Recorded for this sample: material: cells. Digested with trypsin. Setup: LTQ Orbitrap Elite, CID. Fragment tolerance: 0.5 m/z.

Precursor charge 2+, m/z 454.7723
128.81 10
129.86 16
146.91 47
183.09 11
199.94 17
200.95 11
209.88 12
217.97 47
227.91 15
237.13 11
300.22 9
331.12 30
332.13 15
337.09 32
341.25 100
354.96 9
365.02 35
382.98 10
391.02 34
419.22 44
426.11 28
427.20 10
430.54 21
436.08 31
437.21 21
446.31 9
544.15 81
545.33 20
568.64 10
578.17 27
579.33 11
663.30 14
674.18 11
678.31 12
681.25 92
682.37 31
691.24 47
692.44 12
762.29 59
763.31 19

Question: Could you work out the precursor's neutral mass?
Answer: 907.530 Da, i.e. (m/z − 1.00728) × 2.

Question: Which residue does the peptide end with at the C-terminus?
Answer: Lysine, symbol K.

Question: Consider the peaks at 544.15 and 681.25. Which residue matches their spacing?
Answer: The two peaks differ by 137.10; this matches histidine (H), residue mass 137.06.

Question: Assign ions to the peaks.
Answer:
y1 146.91
y2 217.97
y3 331.12
y5 544.15
y6 681.25
y6^2 341.25
y8^2 419.22
b3 227.91
b4 365.02
b4^2 183.09
b6 578.17
b7 691.24
b8 762.29
b3-18 209.88
b7-17 674.18
a3 or y2-18 199.94
a7 or y6-18 663.30
y5+i 545.33
b6+i 579.33
y6+i 682.37
b7+i 692.44

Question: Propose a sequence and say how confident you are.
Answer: AGVHNVLAK 99%

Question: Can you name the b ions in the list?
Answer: b3, b4, b6, b7 and b8.